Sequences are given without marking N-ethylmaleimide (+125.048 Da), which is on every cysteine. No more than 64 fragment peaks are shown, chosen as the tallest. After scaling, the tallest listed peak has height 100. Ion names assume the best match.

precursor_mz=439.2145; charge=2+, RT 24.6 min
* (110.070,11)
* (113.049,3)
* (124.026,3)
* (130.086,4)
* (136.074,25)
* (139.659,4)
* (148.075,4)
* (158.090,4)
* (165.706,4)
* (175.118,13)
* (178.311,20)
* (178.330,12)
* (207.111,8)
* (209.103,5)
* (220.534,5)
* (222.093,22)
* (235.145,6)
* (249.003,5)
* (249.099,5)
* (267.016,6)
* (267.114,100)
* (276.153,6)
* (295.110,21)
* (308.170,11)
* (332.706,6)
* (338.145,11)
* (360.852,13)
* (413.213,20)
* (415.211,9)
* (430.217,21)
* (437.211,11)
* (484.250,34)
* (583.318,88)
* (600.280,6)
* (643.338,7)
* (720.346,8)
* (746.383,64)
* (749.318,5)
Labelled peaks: 276.153 y2 +EK, 413.213 y3 +H, 484.250 y4 +A, 583.318 y5 +V, 746.383 y6 +Y, 295.110 b2 +MY, 130.086 y1-17, 267.114 a2, 209.103 int AH, 308.170 int VAH, 338.145 int AHE, 437.211 int VAHE, 110.070 imm(H), 136.074 imm(Y)
Peptide call: MYVAHEK
Confidence: 0.99
Not ruled out: none
Mods: none
Monoisotopic mass: 876.4164 Da
Intensity explained: 67%
Observed mass: 876.414 Da
Peptide ends: one end was not made by the enzyme
Residues the ladder does not order: E6-K7

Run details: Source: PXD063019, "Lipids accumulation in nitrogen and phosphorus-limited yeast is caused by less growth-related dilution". The study covers Yarrowia lipolytica and Rhodotorula toruloides. Conditions of this sample: strain: IFO0880; material: cells; method: label-free data-dependent acquisition, Orbitrap Fusion Lumos. Digest: trypsin. Fragmentation = HCD.